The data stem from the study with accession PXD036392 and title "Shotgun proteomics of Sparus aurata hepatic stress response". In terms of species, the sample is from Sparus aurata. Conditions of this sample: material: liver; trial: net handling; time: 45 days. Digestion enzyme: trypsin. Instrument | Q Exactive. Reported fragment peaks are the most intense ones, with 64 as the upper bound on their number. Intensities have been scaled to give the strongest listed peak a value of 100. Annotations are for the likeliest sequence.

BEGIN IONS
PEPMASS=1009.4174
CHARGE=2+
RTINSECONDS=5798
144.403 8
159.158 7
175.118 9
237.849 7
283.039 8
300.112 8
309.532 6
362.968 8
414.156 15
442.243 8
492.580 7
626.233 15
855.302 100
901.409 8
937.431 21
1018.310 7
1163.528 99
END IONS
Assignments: y1 at 175.118 | y7 at 937.431 | y9 at 1163.528 | b2 at 300.112 | b3 at 414.156 | b5 at 626.233 | b7 at 855.302
Likeliest peptide: C[Pyro-carbamidomethyl]RNPDNDPEGPWC[Carbamidomethyl]YVR (40%); alternatively something unlisted (60%)